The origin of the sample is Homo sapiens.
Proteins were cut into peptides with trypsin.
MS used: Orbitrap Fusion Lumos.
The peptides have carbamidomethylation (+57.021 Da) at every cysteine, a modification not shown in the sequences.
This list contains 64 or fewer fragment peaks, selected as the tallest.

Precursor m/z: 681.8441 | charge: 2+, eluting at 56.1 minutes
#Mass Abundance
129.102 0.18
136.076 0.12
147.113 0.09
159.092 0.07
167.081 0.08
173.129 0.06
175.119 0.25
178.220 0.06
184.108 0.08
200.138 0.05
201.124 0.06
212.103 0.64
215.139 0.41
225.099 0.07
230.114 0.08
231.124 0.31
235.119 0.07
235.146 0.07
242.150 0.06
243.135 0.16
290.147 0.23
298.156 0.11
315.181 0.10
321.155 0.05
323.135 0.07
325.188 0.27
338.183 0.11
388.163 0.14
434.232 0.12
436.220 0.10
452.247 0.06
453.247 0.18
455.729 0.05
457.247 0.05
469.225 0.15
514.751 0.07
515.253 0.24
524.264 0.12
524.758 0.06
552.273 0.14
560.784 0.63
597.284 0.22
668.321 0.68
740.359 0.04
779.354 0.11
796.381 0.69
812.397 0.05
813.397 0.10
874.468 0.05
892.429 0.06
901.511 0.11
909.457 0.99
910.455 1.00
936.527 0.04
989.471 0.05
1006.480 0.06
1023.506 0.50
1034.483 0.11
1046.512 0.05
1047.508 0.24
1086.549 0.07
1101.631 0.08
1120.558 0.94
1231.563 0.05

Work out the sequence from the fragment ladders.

The 2+ precursor at m/z 681.8441 corresponds to a neutral mass of 1361.674 Da.

Here is the y series, read from the C-terminus and starting from water plus a proton (19.018):
y1 175.119: +156.101 = R
y2 338.183: +163.064 = Y
y3 469.225: +131.042 = M
y4 597.284: +128.059 = Q
y5 668.321: +71.037 = A
y6 796.381: +128.060 = Q
y7 909.457: +113.076 = L/I
y8 1023.506: +114.049 = N
y9 1120.558: +97.052 = P
Going from the last y ion to the whole peptide (MH+): 242.12 = tentatively E + L/I, or K + N, order unknown

So far the sequence reads <242.12>PNLQAQMYR, with masses in place of the unread parts. L = Leu or Ile.

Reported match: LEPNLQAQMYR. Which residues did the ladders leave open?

242.12: LE, 242.127 by calculation
Calculated mass 1361.676 Da; observed 1361.674 Da.

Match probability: 0.99
Peak annotations:
- y1, 175.119
- y2, 338.183
- y3, 469.225
- y4, 597.284
- y5, 668.321
- y6, 796.381
- y7, 909.457
- y8, 1023.506
- y9, 1120.558
- y9++, 560.784
- b2, 243.135
- y2-NH3, 321.155
- y6-NH3, 779.354
- y7-NH3, 892.429
- y8-NH3, 1006.480
- y9-NH3++, 552.273
- b4-H2O, 436.220
- a2, 215.139
- int(PN-CO), 184.108
- int(PN), 212.103
- int(LQ), 242.150
- int(PNL), 325.188
- int(PNLQ), 453.247
- imm. Y, 136.076
- y7 13C, 910.455